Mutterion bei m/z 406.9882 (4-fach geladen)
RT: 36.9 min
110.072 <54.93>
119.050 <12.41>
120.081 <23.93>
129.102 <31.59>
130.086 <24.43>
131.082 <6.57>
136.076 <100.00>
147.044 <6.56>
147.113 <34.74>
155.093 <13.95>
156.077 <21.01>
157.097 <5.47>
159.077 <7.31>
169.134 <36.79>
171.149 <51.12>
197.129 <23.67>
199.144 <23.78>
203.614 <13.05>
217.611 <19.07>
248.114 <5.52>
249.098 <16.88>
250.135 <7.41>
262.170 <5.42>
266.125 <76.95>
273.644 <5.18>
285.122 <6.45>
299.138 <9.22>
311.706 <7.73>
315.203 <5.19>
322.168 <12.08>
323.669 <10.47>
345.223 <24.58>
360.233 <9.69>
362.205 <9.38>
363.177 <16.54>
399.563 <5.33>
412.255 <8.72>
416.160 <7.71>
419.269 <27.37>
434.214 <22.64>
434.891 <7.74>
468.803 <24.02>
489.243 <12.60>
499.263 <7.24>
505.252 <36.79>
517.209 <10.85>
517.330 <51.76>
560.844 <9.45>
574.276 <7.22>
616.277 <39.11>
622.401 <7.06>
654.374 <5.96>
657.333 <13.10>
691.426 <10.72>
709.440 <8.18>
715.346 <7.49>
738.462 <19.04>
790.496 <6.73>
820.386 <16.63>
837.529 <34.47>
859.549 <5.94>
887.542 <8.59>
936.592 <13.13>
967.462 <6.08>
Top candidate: HQPAASPVVVRAPPAK
ID confidence: 99%
Formula: C73H121N23O19
Monoisotopic mass: 1623.9209 Da
Matched intensity: 61%
Bonds covered: 11 of 15
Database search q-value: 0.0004
Stretches of unproven order: H1-Q2, V10-A12, P14-A15
Ions assigned:
- 147.113: y1
- 315.203: y3
- 412.255: y4
- 738.462: y7
- 837.529: y8
- 419.269: y8++
- 936.592: y9
- 468.803: y9++
- 517.330: y10++
- 345.223: y10+++
- 560.844: y11++
- 266.125: b2
- 363.177: b3
- 434.214: b4
- 217.611: b4++
- 505.252: b5
- 129.102: y1-H2O
- 130.086: y1-NH3
- 248.114: b2-H2O
- 249.098: b2-NH3
- 574.276: b6-H2O
- 131.082: AS-CO internal
- 159.077: AS internal
- 169.134: PV-CO internal
- 171.149: VV-CO internal
- 197.129: PV internal
- 199.144: VV internal
- 622.401: PVVVRA internal
- 110.072: imm H

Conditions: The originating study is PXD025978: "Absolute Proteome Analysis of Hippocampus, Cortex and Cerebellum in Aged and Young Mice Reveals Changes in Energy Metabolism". The sample analysed here came from Mus musculus. Experimental condition: strain: C57BL/10J; extract: SDS lysate, MED FASP LysC and trypsin digest. Proteins were cut into peptides with trypsin. Instrument: Q Exactive HF, HCD.